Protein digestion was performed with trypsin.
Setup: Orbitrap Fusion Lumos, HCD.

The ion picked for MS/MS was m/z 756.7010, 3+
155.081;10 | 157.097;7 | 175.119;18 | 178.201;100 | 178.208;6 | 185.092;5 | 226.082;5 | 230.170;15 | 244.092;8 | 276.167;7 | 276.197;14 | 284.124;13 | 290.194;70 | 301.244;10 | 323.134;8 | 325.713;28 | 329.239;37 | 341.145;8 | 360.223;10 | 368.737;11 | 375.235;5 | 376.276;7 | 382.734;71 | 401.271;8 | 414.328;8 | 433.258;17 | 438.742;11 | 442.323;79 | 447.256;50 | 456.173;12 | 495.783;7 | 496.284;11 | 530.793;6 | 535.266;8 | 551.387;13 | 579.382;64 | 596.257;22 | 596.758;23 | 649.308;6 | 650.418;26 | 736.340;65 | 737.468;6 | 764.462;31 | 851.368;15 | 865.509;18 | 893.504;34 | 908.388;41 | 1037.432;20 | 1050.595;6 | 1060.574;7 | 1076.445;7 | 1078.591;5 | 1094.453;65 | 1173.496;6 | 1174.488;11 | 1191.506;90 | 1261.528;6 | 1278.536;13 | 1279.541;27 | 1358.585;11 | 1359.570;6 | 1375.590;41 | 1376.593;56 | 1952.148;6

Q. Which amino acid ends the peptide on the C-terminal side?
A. R, that is, arginine.

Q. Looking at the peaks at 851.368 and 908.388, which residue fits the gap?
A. That is a gap of 57.020, so it matches glycine (G) (residue mass 57.021).

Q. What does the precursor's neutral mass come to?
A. Applying (m/z − 1.00728) × 3 yields 2267.081 Da.

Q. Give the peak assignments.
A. 175.119 y1+, 276.167 y2+, 375.235 y3+, 535.266 y4+, 649.308 y5+, 736.340 y6+, 851.368 y7+, 908.388 y8+, 1037.432 y9+, 1094.453 y10+, 1191.506 y11+, 596.257 y11++, 1278.536 y12+, 1375.590 y13+, 329.239 b1+, 442.323 b2+, 579.382 b3+, 290.194 b3++, 650.418 b4+, 325.713 b4++, 764.462 b5+, 382.734 b5++, 893.504 b6+, 447.256 b6++, 495.783 b7++, 1076.445 y10-H2O+, 1173.496 y11-H2O+, 1174.488 y11-NH3+, 438.742 b6-NH3++, 301.244 a1+, 414.328 a2+, 551.387 a3+, 865.509 a6+, 155.081 int(PG), 157.097 int(PS-CO), 185.092 int(PS), 226.082 int(NE-H2O), 244.092 int(NE), 284.124 int(PGE), 323.134 int(NEP-H2O), 341.145 int(NEP), 456.173 int(PGEGD), 230.170 whole tag, 596.758 y11++ M+1, 1376.593 y13+ M+1

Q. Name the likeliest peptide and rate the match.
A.
1. (+229.16)-VLHANEPSPGEGDSNC(+57.02)VTR, 99%

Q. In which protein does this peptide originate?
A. Ceruloplasmin (Cp, Q61147), residues 158 to 176.

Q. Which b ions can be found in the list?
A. b1, b2, b3, b4, b5, b6 and b7.

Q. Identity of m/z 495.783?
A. For m/z 495.783, the assignment is b7++: the first 7 residues (VLHANEP), charge 2+.